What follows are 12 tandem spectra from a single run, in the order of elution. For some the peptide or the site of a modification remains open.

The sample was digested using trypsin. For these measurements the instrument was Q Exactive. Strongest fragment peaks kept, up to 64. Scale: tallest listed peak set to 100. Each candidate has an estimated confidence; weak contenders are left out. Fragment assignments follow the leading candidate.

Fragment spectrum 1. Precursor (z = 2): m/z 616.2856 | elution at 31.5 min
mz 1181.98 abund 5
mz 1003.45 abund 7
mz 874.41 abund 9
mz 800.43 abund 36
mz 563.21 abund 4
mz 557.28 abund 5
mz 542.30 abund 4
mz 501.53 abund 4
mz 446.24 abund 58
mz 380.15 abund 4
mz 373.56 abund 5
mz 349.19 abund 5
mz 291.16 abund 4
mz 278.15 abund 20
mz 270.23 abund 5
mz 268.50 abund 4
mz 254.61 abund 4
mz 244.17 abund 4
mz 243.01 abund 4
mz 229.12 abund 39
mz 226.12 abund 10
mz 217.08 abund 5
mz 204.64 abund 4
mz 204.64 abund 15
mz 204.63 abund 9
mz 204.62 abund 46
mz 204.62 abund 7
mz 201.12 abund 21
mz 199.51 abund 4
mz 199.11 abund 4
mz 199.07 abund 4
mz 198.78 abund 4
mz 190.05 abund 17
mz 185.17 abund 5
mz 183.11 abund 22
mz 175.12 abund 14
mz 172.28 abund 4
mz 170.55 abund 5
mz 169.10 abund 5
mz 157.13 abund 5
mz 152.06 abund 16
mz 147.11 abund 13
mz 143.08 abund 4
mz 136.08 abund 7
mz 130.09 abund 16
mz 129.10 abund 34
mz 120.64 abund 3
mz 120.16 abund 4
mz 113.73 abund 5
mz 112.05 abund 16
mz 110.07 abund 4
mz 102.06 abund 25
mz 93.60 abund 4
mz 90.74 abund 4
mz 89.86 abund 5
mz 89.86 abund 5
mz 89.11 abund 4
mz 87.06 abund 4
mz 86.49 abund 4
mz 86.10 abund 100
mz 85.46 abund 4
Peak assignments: 86.10 (immonium L/I), 446.24 (y4), 229.12 (b2), 129.10 (y1-H2O), 102.06 (immonium E), 201.12 (a2), 278.15 (y2), 130.09 (y1-NH3), 147.11 (y1), 226.12 (internal QP), 874.41 (y8), 1003.45 (y9), 349.19 (y3), 557.28 (y5-NH3), 169.10 (internal PA), 87.06 (immonium N)
Shortlist:
#1 LDEGNEQPAMK | fairly confident, 95%
Error: +1.3 ppm
Intensity explained: 51%
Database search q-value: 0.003

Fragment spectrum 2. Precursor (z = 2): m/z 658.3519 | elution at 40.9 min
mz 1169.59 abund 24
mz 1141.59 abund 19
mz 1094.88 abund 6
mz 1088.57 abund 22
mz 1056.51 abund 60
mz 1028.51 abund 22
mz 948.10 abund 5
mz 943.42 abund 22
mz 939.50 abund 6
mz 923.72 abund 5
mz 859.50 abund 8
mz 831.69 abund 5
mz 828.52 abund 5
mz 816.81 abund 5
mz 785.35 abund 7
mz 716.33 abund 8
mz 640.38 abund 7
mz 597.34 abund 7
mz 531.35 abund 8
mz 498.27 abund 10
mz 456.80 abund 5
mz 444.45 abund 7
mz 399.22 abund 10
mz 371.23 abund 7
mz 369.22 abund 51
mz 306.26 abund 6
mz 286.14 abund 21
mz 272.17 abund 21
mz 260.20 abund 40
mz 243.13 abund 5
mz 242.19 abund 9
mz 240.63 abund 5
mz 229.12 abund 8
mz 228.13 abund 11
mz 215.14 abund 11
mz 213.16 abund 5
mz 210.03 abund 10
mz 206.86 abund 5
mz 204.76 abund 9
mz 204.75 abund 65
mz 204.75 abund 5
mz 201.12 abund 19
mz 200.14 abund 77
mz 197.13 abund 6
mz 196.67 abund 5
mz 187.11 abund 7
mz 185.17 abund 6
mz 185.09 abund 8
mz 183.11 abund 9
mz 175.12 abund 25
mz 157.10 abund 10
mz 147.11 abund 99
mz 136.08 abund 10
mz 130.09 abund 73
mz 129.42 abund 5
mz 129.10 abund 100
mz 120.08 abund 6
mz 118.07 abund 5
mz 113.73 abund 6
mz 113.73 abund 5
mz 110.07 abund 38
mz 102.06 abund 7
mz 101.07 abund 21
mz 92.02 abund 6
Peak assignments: 129.10 (y1-H2O), 147.11 (y1), 200.14 (a2), 130.09 (y1-NH3), 1056.51 (b10), 260.20 (y2), 1169.59 (b11), 1088.57 (y10), 1028.51 (a10), 943.42 (b9), 1141.59 (a11), 228.13 (b2), 242.19 (y2-H2O), 531.35 (y5), 859.50 (y8), 785.35 (b7)
Shortlist:
#1 NLNDGRDTGLIK | leaning, 80%

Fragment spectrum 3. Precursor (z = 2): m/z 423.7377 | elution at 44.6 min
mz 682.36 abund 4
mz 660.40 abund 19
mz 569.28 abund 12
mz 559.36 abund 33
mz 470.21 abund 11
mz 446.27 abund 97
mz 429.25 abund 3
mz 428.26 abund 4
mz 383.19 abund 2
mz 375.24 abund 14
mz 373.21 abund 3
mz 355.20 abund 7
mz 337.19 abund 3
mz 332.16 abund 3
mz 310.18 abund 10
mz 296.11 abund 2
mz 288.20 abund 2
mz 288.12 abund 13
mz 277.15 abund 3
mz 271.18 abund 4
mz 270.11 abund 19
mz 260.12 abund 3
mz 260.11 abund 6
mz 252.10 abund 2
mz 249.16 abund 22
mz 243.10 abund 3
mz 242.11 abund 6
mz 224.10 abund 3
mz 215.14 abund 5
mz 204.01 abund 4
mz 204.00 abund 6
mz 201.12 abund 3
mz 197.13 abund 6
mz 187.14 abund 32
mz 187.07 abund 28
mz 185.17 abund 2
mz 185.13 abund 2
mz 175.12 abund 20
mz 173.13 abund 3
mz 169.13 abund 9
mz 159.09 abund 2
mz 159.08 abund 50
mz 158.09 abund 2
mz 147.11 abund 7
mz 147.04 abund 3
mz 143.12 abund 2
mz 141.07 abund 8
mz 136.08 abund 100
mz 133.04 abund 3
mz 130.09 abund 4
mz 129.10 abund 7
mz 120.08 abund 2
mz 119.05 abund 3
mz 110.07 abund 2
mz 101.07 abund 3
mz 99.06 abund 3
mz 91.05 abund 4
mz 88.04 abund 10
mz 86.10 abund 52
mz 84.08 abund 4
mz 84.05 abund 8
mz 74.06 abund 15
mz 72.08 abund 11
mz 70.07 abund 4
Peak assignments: 446.27 (y4), 86.10 (immonium L/I), 159.08 (a2), 559.36 (y5), 187.14 (internal TI-CO), 187.07 (b2), 175.12 (y1), 660.40 (y6), 270.11 (b3-H2O), 74.06 (immonium T), 375.24 (y3), 288.12 (b3), 88.04 (a1), 197.13 (internal TI-H2O), 215.14 (internal TI), 428.26 (y4-H2O), 271.18 (y2-NH3), 429.25 (y4-NH3), 373.21 (internal TIAS), 260.12 (a3), 201.12 (internal SL), 173.13 (internal SL-CO), 288.20 (y2), 383.19 (b4-H2O), 185.13 (internal IA), 158.09 (y1-NH3)
Shortlist:
#1 DATIASLR | fairly confident, 95%
Error: +0.2 ppm
Intensity explained: 60%
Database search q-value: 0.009

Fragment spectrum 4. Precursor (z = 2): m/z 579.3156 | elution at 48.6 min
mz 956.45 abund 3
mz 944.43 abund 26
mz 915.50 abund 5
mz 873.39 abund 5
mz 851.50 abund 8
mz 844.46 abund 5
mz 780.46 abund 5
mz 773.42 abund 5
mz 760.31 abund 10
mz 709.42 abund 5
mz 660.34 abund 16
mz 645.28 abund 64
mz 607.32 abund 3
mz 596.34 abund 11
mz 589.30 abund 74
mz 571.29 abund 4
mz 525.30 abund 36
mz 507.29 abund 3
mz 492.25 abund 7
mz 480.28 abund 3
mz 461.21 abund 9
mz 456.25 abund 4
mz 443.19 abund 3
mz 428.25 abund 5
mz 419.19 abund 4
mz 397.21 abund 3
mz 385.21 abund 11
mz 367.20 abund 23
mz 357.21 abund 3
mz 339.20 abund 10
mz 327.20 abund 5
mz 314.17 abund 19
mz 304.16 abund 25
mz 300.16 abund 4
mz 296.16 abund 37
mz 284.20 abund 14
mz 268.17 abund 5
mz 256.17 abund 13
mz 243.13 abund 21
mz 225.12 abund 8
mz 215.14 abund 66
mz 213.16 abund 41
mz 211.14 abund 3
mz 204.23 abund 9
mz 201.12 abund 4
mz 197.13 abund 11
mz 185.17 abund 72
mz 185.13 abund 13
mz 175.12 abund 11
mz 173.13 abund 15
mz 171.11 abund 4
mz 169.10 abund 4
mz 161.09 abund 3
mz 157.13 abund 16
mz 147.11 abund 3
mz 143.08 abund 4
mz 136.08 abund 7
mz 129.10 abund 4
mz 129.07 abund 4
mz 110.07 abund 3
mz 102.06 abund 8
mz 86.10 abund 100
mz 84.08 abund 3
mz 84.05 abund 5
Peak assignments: no assignments
Shortlist: unassigned
Several fragments fit a peptide of similar m/z: IVAIDPEDER/2 at m/z 578.80, with 175.12 (y1), 213.16 (b2), 284.20 (b3), 304.16 (y2), 419.19 (y3), 645.28 (y5), 760.31 (y6), 873.39 (y7), 944.43 (y8)

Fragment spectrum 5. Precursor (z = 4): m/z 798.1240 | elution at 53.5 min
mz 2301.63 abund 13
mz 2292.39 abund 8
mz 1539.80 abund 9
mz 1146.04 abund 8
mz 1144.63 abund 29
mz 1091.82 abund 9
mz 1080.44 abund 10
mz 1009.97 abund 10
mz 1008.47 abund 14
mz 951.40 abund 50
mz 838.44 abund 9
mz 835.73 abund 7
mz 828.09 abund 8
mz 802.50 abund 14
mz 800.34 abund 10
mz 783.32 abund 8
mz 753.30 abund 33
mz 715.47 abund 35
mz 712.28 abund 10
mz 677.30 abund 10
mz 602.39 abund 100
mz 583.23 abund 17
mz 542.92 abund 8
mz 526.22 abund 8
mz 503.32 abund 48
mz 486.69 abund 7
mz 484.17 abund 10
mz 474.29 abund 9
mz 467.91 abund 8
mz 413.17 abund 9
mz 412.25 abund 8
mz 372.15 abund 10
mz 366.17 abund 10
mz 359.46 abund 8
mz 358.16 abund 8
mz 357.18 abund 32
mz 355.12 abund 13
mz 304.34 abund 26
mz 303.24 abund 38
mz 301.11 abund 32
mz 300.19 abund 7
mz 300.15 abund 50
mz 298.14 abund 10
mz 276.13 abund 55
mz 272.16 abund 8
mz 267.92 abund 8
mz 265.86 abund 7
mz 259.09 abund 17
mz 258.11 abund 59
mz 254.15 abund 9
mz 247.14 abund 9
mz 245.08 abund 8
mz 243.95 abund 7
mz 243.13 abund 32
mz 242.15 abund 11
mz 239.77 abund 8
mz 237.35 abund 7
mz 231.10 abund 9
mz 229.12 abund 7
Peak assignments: no assignments
Shortlist: unidentified

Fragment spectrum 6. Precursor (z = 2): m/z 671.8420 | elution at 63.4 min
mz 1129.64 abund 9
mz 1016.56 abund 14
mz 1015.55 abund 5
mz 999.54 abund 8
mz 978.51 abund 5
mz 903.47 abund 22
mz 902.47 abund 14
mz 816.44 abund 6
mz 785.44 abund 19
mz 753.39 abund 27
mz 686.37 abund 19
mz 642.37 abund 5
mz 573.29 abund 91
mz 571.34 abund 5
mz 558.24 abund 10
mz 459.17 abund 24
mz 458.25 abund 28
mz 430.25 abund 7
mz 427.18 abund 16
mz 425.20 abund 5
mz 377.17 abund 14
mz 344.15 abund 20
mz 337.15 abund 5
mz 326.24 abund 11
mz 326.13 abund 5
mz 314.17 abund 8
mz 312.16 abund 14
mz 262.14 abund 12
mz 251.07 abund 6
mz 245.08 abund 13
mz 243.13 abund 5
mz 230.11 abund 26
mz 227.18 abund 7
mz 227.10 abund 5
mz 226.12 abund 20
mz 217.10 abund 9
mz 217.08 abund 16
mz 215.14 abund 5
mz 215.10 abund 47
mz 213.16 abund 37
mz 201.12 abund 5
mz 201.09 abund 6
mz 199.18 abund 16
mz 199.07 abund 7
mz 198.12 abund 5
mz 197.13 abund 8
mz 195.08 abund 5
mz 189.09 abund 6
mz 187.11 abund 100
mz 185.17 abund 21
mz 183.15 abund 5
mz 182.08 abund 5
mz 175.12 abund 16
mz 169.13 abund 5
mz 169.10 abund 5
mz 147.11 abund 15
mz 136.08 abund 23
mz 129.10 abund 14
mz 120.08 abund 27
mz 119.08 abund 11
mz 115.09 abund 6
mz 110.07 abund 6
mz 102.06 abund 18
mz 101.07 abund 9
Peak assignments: 458.25 (y3), 102.06 (immonium E), 175.12 (y1), 217.08 (b2), 312.16 (b3-H2O), 101.07 (immonium Q), 199.07 (b2-H2O), 189.09 (a2), 571.34 (y4), 642.37 (y5)
Shortlist:
#1 SEIEQNAIPWR | fairly confident, 85%
Error: +1.3 ppm
Intensity explained: 13%
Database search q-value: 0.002

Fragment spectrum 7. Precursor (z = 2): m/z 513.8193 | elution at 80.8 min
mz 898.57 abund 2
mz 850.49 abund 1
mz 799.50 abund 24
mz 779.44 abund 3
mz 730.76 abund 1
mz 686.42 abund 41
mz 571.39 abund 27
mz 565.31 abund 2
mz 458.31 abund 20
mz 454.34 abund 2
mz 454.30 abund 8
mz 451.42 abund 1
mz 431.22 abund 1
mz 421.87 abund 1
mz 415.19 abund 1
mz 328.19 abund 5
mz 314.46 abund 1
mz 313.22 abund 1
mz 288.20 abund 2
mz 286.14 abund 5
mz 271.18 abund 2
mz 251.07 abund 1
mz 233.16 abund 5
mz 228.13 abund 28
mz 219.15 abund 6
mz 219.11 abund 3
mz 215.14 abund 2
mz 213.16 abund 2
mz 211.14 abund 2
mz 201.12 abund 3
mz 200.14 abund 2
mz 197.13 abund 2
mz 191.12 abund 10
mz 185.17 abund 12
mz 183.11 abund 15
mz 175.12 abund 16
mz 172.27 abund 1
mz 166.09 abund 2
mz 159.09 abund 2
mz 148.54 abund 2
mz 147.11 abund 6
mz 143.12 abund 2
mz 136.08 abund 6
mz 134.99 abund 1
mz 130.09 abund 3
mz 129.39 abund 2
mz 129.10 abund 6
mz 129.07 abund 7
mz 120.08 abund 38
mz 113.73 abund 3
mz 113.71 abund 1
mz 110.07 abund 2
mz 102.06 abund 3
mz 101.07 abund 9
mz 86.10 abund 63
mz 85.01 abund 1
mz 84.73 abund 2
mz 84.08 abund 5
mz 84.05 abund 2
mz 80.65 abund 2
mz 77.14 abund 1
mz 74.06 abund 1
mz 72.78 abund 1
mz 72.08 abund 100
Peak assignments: 72.08 (immonium V), 86.10 (immonium L/I), 686.42 (y6), 228.13 (b3), 571.39 (y5), 799.50 (y7), 458.31 (y4), 175.12 (y1), 185.17 (internal VL-CO), 101.07 (a2), 129.07 (b2), 328.19 (internal VLD), 286.14 (internal DIG), 213.16 (internal VL), 288.20 (y2), 898.57 (y8), 271.18 (y2-NH3), 200.14 (a3)
Shortlist:
#1 GAVLDIGLLR | confident, 98%
Error: +0.7 ppm
Intensity explained: 69%
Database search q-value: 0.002

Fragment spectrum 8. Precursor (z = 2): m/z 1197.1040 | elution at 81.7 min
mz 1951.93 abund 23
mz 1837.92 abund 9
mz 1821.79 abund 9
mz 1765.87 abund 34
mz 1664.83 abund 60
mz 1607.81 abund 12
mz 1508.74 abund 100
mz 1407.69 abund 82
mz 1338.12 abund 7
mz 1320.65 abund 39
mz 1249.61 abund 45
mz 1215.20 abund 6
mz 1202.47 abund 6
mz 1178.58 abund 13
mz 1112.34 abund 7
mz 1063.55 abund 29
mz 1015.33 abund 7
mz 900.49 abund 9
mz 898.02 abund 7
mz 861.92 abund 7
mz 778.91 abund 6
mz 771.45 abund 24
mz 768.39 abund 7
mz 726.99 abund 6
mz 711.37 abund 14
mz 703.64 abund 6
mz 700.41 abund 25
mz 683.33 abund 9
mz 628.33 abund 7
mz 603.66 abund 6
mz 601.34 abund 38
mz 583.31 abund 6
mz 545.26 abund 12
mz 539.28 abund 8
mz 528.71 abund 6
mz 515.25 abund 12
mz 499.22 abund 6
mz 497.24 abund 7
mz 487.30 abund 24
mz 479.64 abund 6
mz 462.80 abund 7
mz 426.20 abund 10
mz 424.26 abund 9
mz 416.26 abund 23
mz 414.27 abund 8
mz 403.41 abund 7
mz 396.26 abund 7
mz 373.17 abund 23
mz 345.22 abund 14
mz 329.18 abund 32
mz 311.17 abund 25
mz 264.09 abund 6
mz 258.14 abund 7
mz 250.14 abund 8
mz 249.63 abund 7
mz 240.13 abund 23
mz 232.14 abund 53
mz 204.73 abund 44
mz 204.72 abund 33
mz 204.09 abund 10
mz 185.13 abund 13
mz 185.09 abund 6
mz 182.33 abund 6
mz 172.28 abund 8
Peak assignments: no assignments
Shortlist: unidentified

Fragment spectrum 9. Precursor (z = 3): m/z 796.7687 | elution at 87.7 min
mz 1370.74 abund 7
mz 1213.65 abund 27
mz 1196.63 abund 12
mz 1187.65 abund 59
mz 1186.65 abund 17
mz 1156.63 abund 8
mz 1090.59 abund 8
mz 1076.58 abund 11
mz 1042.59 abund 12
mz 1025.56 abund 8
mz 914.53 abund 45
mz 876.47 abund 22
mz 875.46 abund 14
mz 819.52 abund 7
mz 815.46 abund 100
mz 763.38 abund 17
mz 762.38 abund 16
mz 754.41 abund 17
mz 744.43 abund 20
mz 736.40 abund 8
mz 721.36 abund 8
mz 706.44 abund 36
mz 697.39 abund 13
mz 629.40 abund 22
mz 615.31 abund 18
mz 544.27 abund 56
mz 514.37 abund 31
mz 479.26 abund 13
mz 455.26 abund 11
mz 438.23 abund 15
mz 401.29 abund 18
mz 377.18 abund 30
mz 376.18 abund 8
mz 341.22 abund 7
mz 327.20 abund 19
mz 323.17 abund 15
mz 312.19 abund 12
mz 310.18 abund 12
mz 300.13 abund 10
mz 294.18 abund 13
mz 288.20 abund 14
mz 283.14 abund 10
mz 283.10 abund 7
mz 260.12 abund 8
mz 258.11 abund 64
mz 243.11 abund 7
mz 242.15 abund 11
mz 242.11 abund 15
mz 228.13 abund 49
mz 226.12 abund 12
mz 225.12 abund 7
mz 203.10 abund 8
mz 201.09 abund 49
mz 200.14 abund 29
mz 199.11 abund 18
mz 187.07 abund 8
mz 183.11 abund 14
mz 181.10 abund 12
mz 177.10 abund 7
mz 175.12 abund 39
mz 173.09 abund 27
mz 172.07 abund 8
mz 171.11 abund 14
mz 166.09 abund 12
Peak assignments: no assignments
Shortlist: unidentified
Several fragments fit a peptide of similar m/z: AEGFPTILFAPANDK/2 at m/z 795.91, with 201.09 (b2), 258.11 (b3), 376.18 (y3), 544.27 (y5), 615.31 (y6), 762.38 (y7), 875.46 (y8), 1186.65 (y11)

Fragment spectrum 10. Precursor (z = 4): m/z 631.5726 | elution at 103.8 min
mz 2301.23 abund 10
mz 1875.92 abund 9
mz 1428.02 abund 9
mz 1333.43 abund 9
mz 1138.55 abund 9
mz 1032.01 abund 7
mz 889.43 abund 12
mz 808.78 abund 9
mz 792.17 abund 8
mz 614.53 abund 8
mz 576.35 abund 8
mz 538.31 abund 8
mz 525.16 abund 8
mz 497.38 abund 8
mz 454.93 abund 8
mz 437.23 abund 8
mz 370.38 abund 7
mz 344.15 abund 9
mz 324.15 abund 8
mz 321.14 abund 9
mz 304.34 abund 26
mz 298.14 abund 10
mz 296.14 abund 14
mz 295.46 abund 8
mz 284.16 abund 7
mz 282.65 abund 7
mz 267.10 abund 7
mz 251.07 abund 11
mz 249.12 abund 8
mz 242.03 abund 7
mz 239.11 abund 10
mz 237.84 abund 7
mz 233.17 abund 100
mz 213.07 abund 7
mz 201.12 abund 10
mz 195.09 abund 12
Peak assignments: no assignments
Shortlist: no peptide assigned

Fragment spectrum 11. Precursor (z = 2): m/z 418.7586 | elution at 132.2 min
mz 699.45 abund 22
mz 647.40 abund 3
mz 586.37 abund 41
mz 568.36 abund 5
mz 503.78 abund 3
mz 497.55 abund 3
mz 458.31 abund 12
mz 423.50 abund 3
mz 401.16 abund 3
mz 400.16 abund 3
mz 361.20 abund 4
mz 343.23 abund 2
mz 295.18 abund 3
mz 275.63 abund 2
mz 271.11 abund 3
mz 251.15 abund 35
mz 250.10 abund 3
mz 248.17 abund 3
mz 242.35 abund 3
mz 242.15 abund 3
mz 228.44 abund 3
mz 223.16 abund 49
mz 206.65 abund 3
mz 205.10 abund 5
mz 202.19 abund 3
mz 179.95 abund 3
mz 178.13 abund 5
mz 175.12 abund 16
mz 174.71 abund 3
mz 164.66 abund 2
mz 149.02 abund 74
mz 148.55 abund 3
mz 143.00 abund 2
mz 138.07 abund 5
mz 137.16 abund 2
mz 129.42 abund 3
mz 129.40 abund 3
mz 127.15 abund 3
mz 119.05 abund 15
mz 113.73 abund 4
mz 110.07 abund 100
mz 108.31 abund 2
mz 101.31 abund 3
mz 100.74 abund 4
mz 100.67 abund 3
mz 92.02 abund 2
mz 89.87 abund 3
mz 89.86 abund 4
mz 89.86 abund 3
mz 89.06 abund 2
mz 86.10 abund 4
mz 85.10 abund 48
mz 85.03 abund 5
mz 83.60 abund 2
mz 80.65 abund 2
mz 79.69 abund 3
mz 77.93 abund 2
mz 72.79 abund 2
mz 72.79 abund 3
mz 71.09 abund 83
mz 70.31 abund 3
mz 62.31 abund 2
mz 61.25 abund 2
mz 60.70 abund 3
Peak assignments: no assignments
Shortlist: not identified

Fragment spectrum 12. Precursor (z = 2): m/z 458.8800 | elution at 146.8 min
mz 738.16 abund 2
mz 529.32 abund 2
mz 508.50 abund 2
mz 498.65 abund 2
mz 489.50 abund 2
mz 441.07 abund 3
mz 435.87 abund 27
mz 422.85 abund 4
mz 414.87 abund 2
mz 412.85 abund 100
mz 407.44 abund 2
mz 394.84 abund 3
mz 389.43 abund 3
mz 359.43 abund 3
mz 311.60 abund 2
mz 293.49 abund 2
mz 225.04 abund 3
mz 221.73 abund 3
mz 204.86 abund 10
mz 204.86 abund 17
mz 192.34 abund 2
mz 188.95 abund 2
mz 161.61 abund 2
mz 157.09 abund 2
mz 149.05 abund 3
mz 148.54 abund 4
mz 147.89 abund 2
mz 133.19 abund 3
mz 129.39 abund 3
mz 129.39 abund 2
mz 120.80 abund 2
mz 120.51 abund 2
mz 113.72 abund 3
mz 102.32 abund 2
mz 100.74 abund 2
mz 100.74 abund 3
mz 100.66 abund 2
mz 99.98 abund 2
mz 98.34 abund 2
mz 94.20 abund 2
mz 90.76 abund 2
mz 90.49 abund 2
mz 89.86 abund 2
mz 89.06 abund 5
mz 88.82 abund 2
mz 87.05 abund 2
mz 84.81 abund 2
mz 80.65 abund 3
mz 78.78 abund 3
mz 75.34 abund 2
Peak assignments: no assignments
Shortlist: unidentified